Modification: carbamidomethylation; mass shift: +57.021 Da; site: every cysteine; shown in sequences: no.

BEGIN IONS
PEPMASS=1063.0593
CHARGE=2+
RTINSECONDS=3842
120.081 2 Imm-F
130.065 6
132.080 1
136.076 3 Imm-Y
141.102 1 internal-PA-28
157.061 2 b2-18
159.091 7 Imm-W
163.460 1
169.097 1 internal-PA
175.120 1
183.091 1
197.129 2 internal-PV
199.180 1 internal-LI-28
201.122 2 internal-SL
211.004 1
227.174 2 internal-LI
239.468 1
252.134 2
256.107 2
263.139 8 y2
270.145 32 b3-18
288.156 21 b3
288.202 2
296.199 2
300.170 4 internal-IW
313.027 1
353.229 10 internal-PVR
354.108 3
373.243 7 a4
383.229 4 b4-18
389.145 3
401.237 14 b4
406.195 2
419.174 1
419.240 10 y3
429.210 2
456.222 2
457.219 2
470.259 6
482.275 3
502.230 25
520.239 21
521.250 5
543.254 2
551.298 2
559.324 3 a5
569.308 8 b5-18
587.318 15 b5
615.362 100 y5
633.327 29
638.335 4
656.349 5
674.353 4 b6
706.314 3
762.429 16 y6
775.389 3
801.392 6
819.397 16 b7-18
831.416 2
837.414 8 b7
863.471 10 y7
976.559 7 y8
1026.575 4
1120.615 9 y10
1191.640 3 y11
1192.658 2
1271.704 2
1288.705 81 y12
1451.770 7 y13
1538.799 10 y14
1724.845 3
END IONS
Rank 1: SSLIWSYPAGSLTFPVRPF
Estimated probability: 99%
Lower-ranked matches: -
Modifications: none
Elemental formula: C103H149N23O26
Precursor error: -0.2 ppm
Intensity explained: 72%
Measured neutral mass: 2124.104 Da
Order not shown by the fragments: S1-L3, G10-S11, P15-V16, P18-F19

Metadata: The biological source of the sample is Homo sapiens. Fragmented by HCD.